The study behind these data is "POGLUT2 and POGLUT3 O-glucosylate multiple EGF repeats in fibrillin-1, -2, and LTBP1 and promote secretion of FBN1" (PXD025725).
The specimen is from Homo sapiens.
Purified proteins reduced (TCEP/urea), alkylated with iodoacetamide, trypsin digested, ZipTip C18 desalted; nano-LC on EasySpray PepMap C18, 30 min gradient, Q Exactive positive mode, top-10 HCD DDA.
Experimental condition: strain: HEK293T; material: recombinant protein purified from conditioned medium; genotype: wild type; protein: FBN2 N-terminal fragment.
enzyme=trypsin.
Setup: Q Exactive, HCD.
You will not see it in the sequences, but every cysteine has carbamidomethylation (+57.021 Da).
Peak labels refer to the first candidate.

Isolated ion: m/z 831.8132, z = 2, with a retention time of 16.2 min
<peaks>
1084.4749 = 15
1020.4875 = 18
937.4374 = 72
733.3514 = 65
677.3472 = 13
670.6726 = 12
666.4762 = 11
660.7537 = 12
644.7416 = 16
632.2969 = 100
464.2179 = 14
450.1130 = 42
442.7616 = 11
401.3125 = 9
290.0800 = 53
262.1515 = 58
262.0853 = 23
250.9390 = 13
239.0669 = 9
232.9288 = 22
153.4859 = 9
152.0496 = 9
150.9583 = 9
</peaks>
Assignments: 262.1515 -> y2, 464.2179 -> y4, 632.2969 -> y6, 733.3514 -> y7, 937.4374 -> y9, 1084.4749 -> y10, 290.0800 -> b2, 450.1130 -> b3, 262.0853 -> a2
Putative peptide: CECEM[+15.9949]GFTPASDSR, probability 99%
Modified residues: oxidation on M5; Calculated monoisotopic mass: 1661.6120 Da; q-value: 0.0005; From protein: Fibrillin-2 (FBN2, P35556); Location: 1474-1487; Species: Homo sapiens; Measured neutral mass: 1661.612 Da